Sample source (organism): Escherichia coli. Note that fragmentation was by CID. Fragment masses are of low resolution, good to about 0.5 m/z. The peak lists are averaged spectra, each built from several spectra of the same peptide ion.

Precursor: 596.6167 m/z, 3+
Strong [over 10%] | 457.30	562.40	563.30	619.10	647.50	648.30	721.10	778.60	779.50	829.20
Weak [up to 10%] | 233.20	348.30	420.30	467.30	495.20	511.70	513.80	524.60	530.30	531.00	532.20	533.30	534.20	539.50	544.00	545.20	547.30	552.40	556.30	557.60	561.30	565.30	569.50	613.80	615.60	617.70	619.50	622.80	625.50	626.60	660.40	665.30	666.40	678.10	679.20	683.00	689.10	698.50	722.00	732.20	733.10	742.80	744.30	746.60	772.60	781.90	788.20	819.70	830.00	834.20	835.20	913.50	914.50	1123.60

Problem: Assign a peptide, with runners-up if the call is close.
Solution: MTDFGLPLPHM(ox)GWNR [secure, 99%]

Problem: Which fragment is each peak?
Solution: 913.50 y7, 1123.60 y9, 562.40 y9^2+, 619.10 y10^2+, 647.50 y11^2+, 721.10 y12^2+, 778.60 y13^2+, 829.20 y14^2+, 233.20 b2, 348.30 b3, 495.20 b4, 552.40 b5, 665.30 b6, 457.30 y7^2+ or y3-18, 666.40 b6 iso1, 914.50 y7 iso1